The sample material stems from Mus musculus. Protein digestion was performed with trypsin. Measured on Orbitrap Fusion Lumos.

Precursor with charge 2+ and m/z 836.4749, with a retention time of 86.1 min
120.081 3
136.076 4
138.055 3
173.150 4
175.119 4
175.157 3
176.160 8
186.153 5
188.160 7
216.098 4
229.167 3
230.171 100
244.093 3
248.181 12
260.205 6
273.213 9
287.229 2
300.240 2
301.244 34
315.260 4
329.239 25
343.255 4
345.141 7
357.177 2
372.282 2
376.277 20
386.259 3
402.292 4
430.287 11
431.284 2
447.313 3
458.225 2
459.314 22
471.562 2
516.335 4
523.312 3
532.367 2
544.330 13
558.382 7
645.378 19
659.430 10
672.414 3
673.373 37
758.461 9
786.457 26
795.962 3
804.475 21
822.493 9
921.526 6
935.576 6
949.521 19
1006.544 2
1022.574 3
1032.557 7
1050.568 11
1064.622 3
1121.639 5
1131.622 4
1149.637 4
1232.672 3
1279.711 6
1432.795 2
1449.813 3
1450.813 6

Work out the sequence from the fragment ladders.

The 2+ precursor ion, m/z 836.4749, has neutral mass 1670.935 Da.

Series: b; read from: N-terminus; start: a proton (1.007):
b1 329.239: +328.232 = V with the terminal +229.16
b2 430.287: +101.048 = T
b3 544.330: +114.043 = N
b4 673.373: +129.043 = E
b5 786.457: +113.084 = L/I
b6 949.521: +163.064 = Y
b7 1050.568: +101.047 = T
b8 1149.637: +99.069 = V
The gap from the last b ion to the whole peptide (MH+, less water) is 504.29, which corresponds to perhaps K(+229.16) + M(+15.99) (order unknown)

Result: (tmt)-VTNELYTV<gap 504.29>, incomplete where a mass is shown. Read L as L or I.

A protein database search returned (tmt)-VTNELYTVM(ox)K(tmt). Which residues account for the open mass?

504.29: M(ox)K(tmt), 504.293 by calculation
Total: 1670.932 Da calculated, 1670.935 Da from the precursor.

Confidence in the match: firm, 99%
Peak labels:
136.076,imm. Y
230.171,whole tag
301.244,a1
329.239,b1
345.141,internal TNE
357.177,internal NEL
376.277,y1
402.292,a2
430.287,b2
458.225,internal TNEL
459.314,y2-CH4SO
516.335,a3
523.312,y2
544.330,b3
558.382,y3-CH4SO
645.378,a4
659.430,y4-CH4SO
673.373,b4
758.461,a5
786.457,b5
804.475,precursor-CH4SO(2+)
822.493,y5-CH4SO
921.526,a6
935.576,y6-CH4SO
949.521,b6
1022.574,a7
1032.557,b7-H2O
1050.568,b7
1064.622,y7-CH4SO
1121.639,a8
1131.622,b8-H2O
1149.637,b8
1232.672,b9-CH4SO
1279.711,y9-CH4SO